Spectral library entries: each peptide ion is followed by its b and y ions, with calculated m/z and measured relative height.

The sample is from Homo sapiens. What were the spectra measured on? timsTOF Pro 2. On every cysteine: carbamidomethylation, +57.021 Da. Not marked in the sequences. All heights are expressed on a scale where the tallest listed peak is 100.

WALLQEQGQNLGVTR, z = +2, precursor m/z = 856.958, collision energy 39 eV
258.124	78.9 = b2;
276.167	78.9 = y2;
371.208	95.2 = b3;
375.235	72.1 = y3;
432.257	35.6 = y4;
484.292	67.3 = b4;
545.341	31.7 = y5;
612.350	100.0 = b5;
659.383	39.4 = y6;
741.393	37.5 = b6;
844.464	90.4 = y8;
869.452	25.0 = b7;
926.473	78.9 = b8;
972.522	86.5 = y9;
1054.532	51.9 = b9;
1101.565	41.4 = y10;
1168.575	47.1 = b10;
1229.623	51.0 = y11;
1281.659	39.4 = b11;
1338.680	13.5 = b12;
1342.707	52.9 = y12;
1437.749	9.6 = b13

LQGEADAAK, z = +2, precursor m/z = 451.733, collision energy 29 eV
218.150	6.1 = y2;
289.187	17.0 = y3;
404.214	10.7 = y4;
428.214	3.4 = b4;
475.251	14.6 = y5;
499.251	0.6 = b5;
604.294	6.0 = y6;
614.278	3.4 = b6;
661.315	100.0 = y7;
685.315	3.6 = b7;
789.374	14.0 = y8

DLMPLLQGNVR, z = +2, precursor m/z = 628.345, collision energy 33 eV
457.212	40.2 = b4;
573.310	42.7 = y5;
686.394	100.0 = y6;
799.478	33.5 = y7;
896.531	42.1 = y8;
1027.572	14.0 = y9

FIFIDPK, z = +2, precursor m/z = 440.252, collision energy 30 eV
244.166	100.0 = y2;
359.193	65.7 = y3;
472.277	33.6 = y4;
619.345	60.0 = y5;
732.429	64.3 = y6

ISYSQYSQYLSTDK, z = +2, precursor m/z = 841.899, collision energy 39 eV
363.187	89.7 = y3;
450.219	76.9 = y4;
451.219	79.5 = b4;
563.304	70.5 = y5;
579.277	44.9 = b5;
726.367	93.6 = y6;
742.341	43.6 = b6;
854.425	55.1 = y7;
941.457	74.4 = y8;
957.431	89.7 = b8;
1104.521	46.1 = y9;
1232.579	35.9 = y10;
1233.579	62.8 = b10;
1319.611	56.4 = y11;
1320.611	100.0 = b11;
1482.675	62.8 = y12

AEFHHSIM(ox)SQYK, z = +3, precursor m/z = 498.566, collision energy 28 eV
310.176	21.1 = y2;
355.156	47.3 = b6²⁺;
393.197	11.8 = y6²⁺;
411.698	25.4 = b7²⁺;
438.235	16.8 = y3;
485.214	47.3 = b4;
485.216	28.7 = b8²⁺;
505.242	25.4 = y8²⁺;
525.267	20.4 = y4;
528.732	25.8 = b9²⁺;
573.772	43.0 = y9²⁺;
592.761	41.9 = b10²⁺;
622.273	30.1 = b5;
647.306	100.0 = y10²⁺;
672.302	43.0 = y5;
674.293	22.2 = b11²⁺;
709.305	22.9 = b6;
711.827	31.5 = y11²⁺;
785.386	18.6 = y6;
822.389	17.2 = b7;
872.418	33.3 = y7;
969.425	4.7 = b8;
1009.477	45.9 = y8

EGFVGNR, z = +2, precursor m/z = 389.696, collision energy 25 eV
289.162	21.7 = y2;
334.140	24.7 = b3;
346.183	100.0 = y3;
445.252	39.3 = y4;
592.320	24.1 = y5;
649.342	46.4 = y6

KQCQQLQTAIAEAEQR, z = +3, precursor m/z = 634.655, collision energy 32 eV
303.178	28.4 = y2;
337.158	33.2 = b5²⁺;
417.191	37.2 = b3;
503.257	32.8 = y4;
545.250	4.4 = b4;
558.786	27.2 = y10²⁺;
632.300	32.8 = y5;
673.309	19.6 = b5;
703.337	100.0 = y6;
786.393	20.4 = b6;
816.421	70.4 = y7;
823.402	22.8 = y14²⁺;
887.431	20.0 = y15²⁺;
887.458	12.8 = y8;
914.451	24.8 = b7;
988.506	35.6 = y9;
1015.499	4.0 = b8;
1086.536	32.4 = b9;
1116.564	9.2 = y10;
1270.657	4.0 = b11

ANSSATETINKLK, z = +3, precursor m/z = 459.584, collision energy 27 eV
260.197	43.2 = y2;
358.737	30.5 = y6²⁺;
388.292	100.0 = y3;
473.782	75.8 = y8²⁺;
502.335	72.6 = y4;
509.301	77.9 = y9²⁺;
552.817	82.1 = y10²⁺;
596.333	77.9 = y11²⁺;
615.419	62.1 = y5;
653.354	23.2 = y12²⁺;
716.466	71.6 = y6;
845.509	81.1 = y7;
946.557	76.9 = y8;
1017.594	50.5 = y9;
1104.626	12.6 = y10

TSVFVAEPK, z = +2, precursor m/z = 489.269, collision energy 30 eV
244.166	30.0 = y2;
288.155	13.4 = b3;
373.208	26.2 = y3;
435.224	2.9 = b4;
444.245	37.3 = y4;
543.314	29.2 = y5;
605.329	18.4 = b6;
690.382	100.0 = y6;
734.372	7.9 = b7;
789.451	25.7 = y7;
876.483	22.4 = y8

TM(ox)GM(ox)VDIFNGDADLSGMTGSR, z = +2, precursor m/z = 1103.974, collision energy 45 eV
306.112	42.7 = b3;
420.220	33.1 = y4;
453.147	38.2 = b4;
551.261	100.0 = y5;
552.216	45.8 = b5;
667.243	39.5 = b6;
695.314	66.3 = y7;
780.327	33.1 = b7;
808.398	17.2 = y8;
923.425	6.4 = y9;
927.395	26.8 = b8;
994.462	17.8 = y10;
1280.554	24.8 = y13;
1427.622	31.2 = y14

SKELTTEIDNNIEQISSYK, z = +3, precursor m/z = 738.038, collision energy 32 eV
310.176	7.1 = y2;
345.177	8.7 = b3;
397.208	8.5 = y3;
427.716	48.2 = y7²⁺;
458.261	7.0 = b4;
484.240	38.3 = y4;
484.258	14.4 = y8²⁺;
509.259	10.7 = b9²⁺;
541.280	7.8 = y9²⁺;
559.309	26.2 = b5;
566.280	8.1 = b10²⁺;
597.324	19.2 = y5;
598.301	22.6 = y10²⁺;
623.302	56.6 = b11²⁺;
655.815	16.0 = y11²⁺;
660.356	9.9 = b6;
679.844	10.9 = b12²⁺;
712.357	11.2 = y12²⁺;
725.383	77.1 = y6;
744.365	13.5 = b13²⁺;
776.878	9.9 = y13²⁺;
789.399	39.2 = b7;
808.394	18.6 = b14²⁺;
827.402	5.3 = y14²⁺;
854.425	100.0 = y7;
877.926	7.0 = y15²⁺;
902.483	8.7 = b8;
908.452	9.0 = b16²⁺;
967.509	17.8 = y8;
998.989	3.4 = y17²⁺;
1017.510	1.7 = b9;
1033.500	6.2 = b18²⁺;
1081.552	6.5 = y9;
1131.553	8.2 = b10;
1195.595	9.9 = y10;
1245.596	3.4 = b11;
1310.622	5.9 = y11;
1358.680	5.1 = b12;
1423.706	2.0 = y12;
1487.722	9.3 = b13

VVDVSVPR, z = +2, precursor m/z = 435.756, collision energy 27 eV
272.172	34.6 = y2;
314.171	39.6 = b3;
371.240	38.6 = y3;
458.272	58.4 = y4;
557.341	44.6 = y5;
599.340	50.0 = b6;
672.367	100.0 = y6;
771.436	31.2 = y7